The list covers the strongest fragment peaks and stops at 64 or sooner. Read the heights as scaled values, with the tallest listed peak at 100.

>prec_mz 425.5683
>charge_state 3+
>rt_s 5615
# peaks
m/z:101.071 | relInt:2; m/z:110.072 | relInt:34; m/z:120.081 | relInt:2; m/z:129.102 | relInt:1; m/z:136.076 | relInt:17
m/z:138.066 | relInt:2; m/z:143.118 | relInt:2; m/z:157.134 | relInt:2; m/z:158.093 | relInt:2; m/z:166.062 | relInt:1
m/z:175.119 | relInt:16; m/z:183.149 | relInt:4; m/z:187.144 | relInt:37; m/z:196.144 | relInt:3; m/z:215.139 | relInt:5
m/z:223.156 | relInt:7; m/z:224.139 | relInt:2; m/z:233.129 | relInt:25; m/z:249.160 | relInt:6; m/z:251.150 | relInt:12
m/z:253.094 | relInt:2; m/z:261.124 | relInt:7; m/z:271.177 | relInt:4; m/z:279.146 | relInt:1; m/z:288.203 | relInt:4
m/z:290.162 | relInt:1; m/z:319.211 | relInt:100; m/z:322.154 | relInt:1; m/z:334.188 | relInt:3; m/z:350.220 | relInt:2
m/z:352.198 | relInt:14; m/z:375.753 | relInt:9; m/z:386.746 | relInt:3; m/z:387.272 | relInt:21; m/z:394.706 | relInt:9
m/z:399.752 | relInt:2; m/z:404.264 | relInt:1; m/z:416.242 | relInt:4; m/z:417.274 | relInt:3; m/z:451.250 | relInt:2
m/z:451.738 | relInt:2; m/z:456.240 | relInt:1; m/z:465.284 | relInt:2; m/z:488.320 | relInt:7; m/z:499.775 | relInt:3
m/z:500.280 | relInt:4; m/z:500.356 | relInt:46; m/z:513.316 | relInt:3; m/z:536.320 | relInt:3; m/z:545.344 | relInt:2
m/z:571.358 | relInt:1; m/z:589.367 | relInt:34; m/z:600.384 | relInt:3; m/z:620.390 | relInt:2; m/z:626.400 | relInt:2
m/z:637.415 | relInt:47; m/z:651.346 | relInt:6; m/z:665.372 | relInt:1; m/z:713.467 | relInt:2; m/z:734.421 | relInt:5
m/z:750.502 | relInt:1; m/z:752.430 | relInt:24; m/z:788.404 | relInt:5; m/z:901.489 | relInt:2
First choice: IYPLHDVYVR, probability 95%
Mods: none
Monoisotopic mass: 1273.6819 Da
Error: +0.9 ppm
Cleavage: one end was not made by the enzyme
Order not fixed by the main ion series: I1-Y2, V7-V9
Peak assignments:
110.072 → immonium H
136.076 → immonium Y
158.093 → y1-NH3
175.119 → y1
249.160 → a2
394.706 → y6++
451.250 → y7++
499.775 → y8++
536.320 → y4
651.346 → y5
788.404 → y6
901.489 → y7

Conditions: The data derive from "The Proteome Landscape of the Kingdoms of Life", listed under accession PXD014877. Sample details: organism: Gallus gallus; fraction: high-pH fraction 7. Cleaved with trypsin. Peptides were fragmented with HCD and the spectra were recorded on Q Exactive.